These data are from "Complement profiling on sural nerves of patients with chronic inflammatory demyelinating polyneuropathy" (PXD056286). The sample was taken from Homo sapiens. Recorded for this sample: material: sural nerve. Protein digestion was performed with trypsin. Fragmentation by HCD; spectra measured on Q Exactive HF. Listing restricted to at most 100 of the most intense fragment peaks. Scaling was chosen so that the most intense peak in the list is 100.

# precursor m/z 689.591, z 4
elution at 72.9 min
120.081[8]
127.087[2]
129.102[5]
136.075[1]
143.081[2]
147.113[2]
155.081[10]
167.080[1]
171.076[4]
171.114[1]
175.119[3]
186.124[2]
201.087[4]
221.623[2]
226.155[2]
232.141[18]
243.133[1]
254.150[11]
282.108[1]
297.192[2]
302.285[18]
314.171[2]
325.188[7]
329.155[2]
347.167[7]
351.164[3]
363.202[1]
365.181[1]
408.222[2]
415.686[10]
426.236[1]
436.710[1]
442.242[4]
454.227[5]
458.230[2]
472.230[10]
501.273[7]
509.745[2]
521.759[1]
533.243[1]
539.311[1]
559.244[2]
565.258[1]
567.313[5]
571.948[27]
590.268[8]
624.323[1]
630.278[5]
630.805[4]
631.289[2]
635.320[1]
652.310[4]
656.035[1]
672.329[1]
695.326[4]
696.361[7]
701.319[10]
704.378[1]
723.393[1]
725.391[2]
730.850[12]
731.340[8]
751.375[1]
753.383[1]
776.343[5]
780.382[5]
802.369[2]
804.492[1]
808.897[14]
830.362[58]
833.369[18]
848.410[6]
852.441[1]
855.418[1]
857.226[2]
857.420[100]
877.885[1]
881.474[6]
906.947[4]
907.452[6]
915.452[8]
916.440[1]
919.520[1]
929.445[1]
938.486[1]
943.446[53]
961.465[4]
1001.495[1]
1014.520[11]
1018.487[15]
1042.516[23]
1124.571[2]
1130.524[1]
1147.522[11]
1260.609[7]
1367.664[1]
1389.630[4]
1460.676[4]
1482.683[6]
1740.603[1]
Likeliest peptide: GRDTEAAELVPGVAELEGKGWGWDGR (prob. 0.99)
Modified residues: none; Chemical formula: C120H183N35O40; Bond coverage: 22 of 25; From protein: Periaxin (PRX, Q9BXM0); Residues: 1030-1055; Protein's organism: Homo sapiens; Residues whose order the peaks leave open: G1-D3, T4-E5
Assignments:
y1+ 175.119
y2+ 232.141
y3+ 347.167
y4+ 533.243
y5+ 590.268
y6+ 776.343
y7+ 833.369
y8+ 961.465
y9+ 1018.487
y9++ 509.745
y10+ 1147.522
y11+ 1260.609
y11++ 630.805
y12+ 1389.630
y12++ 695.326
y13+ 1460.676
y13++ 730.850
y14++ 780.382
y15++ 808.897
y16++ 857.420
y16+++ 571.948
y17++ 906.947
b3+ 329.155
b5+ 559.244
b6+ 630.278
b7+ 701.319
b7++ 351.164
b8+ 830.362
b8++ 415.686
b9+ 943.446
b9++ 472.230
b10+ 1042.516
b10++ 521.759
y10-H2O++ 565.258
y16-H2O++ 848.410
a8+ 802.369
a9+ 915.452
a10+ 1014.520
internal-PG-CO 127.087
internal-AA 143.081
internal-PG 155.081
internal-VA 171.114
internal-GK 186.124
internal-EA 201.087
internal-EL 243.133
internal-VPG 254.150
internal-AEL 314.171
internal-PGVA 325.188
internal-PGVAE 454.227
internal-PGVAEL 567.313
y17++ M+1 907.452